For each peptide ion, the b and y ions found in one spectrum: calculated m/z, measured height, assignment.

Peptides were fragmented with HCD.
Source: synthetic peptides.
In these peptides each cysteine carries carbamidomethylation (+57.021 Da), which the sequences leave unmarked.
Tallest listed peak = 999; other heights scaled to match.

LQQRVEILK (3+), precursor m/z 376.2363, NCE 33
867.505 = 242 [b7]
757.493 = 32 [y6]
754.421 = 494 [b6]
601.392 = 32 [y5]
507.309 = 666 [y8^2]
502.324 = 50 [y4]
443.279 = 585 [y7^2]
379.250 = 36 [y6^2]
377.714 = 95 [b6^2]
373.281 = 78 [y3]
260.197 = 380 [y2]
242.150 = 100 [b2]
187.144 = 16 [y3^2]
147.113 = 999 [y1]

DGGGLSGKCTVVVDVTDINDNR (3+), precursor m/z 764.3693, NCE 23
1345.642 = 98 [b14]
1160.554 = 208 [y10]
1131.546 = 426 [b12]
1061.486 = 670 [y9]
1032.478 = 557 [b11]
946.463 = 450 [y17^2]
946.459 = 450 [y8]
933.409 = 166 [b10]
847.390 = 999 [y7]
830.896 = 100 [b17^2]
773.383 = 307 [b16^2]
746.343 = 690 [y6]
722.859 = 160 [b15^2]
673.324 = 901 [b14^2]
631.316 = 277 [y5]
615.811 = 284 [b13^2]
566.277 = 722 [b12^2]
518.232 = 222 [y4]
516.743 = 592 [b11^2]
175.119 = 99 [y1]

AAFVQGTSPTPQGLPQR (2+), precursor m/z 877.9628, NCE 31
1465.776 = 71 [y14]
1366.707 = 495 [y13]
1238.649 = 912 [y12]
1181.627 = 274 [y11]
1080.580 = 561 [y10]
993.548 = 999 [y9]
896.495 = 64 [y8]
795.447 = 481 [y7]
683.857 = 29 [y13^2]
675.346 = 71 [b7]
574.298 = 26 [b6]
570.336 = 160 [y5]
517.277 = 28 [b5]
513.314 = 54 [y4]
400.230 = 729 [y3]
389.218 = 177 [b4]
290.150 = 738 [b3]
175.119 = 98 [y1]
143.081 = 38 [b2]

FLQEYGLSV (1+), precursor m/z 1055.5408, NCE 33
938.462 = 16 [b8]
851.430 = 53 [b7]
738.346 = 197 [b6]
681.324 = 66 [b5]
667.330 = 22 [y6]
538.287 = 97 [y5]
518.261 = 560 [b4]
389.218 = 999 [b3]
375.224 = 26 [y4]
261.160 = 754 [b2]
205.118 = 253 [y2]

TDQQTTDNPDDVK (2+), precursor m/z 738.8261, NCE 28
1132.512 = 255 [y10]
1004.453 = 999 [y9]
903.405 = 598 [y8]
802.358 = 554 [y7]
687.331 = 388 [y6]
573.288 = 593 [y5]
473.199 = 259 [b4]
345.140 = 245 [b3]
246.181 = 329 [y2]
217.082 = 280 [b2]
147.113 = 311 [y1]

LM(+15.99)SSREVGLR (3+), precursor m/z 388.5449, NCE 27
876.424 = 9 [b8]
720.334 = 7 [b6]
591.292 = 3 [b5]
573.336 = 21 [y5]
525.772 = 675 [y9^2]
452.254 = 999 [y8^2]
438.716 = 2 [b8^2]
408.738 = 62 [y7^2]
365.222 = 10 [y6^2]
360.671 = 9 [b6^2]
348.159 = 2 [b3]
345.224 = 55 [y3]
296.150 = 2 [b5^2]
288.203 = 6 [y2]
261.127 = 17 [b2]
175.119 = 50 [y1]

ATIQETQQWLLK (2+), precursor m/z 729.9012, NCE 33
1286.710 = 137 [y10]
1199.605 = 15 [b10]
1173.626 = 606 [y9]
1086.521 = 29 [b9]
1045.568 = 999 [y8]
916.525 = 825 [y7]
900.442 = 59 [b8]
815.477 = 277 [y6]
772.384 = 16 [b7]
687.419 = 326 [y5]
644.325 = 26 [b6]
643.859 = 16 [y10^2]
587.317 = 46 [y9^2]
559.360 = 568 [y4]
543.277 = 61 [b5]
458.766 = 31 [y7^2]
414.235 = 81 [b4]
408.242 = 12 [y6^2]
373.281 = 350 [y3]
286.176 = 50 [b3]
260.197 = 517 [y2]
173.092 = 342 [b2]
147.113 = 434 [y1]

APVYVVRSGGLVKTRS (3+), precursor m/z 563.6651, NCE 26
1099.626 = 14 [b11]
986.542 = 8 [b10]
904.521 = 11 [y9]
809.475 = 77 [y15^2]
760.949 = 662 [y14^2]
711.415 = 999 [y13^2]
629.883 = 391 [y12^2]
629.366 = 9 [b6]
599.851 = 22 [b12^2]
590.362 = 43 [y5]
580.349 = 224 [y11^2]
550.317 = 59 [b11^2]
530.815 = 48 [y10^2]
530.297 = 42 [b5]
493.775 = 13 [b10^2]
491.294 = 73 [y4]
436.753 = 4 [b8^2]
431.229 = 63 [b4]
393.237 = 14 [b7^2]
380.737 = 9 [y7^2]
363.199 = 25 [y3]
352.227 = 9 [y6^2]
295.685 = 28 [y5^2]
268.166 = 183 [b3]
246.150 = 11 [y4^2]
169.097 = 258 [b2]
106.050 = 22 [y1]

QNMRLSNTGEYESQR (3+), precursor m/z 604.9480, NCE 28
1131.521 = 125 [b10]
1002.479 = 70 [b9]
969.427 = 164 [y8]
945.457 = 26 [b8]
868.380 = 643 [y7]
844.409 = 211 [b7]
842.889 = 184 [y14^2]
811.358 = 434 [y6]
785.868 = 167 [y13^2]
730.366 = 89 [b6]
720.347 = 75 [y12^2]
682.315 = 999 [y5]
566.264 = 67 [b10^2]
519.252 = 678 [y4]
501.743 = 66 [b9^2]
485.217 = 95 [y8^2]
473.232 = 36 [b8^2]
422.708 = 69 [b7^2]
390.210 = 505 [y3]
341.661 = 207 [y5^2]
303.178 = 32 [y2]
243.109 = 38 [b2]
175.119 = 116 [y1]

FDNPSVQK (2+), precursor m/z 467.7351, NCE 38
787.394 = 180 [y7]
672.367 = 278 [y6]
558.325 = 999 [y5]
461.272 = 218 [y4]
394.201 = 57 [y7^2]
377.146 = 53 [b3]
374.240 = 249 [y3]
279.666 = 123 [y5^2]
275.171 = 428 [y2]
263.103 = 613 [b2]
147.113 = 603 [y1]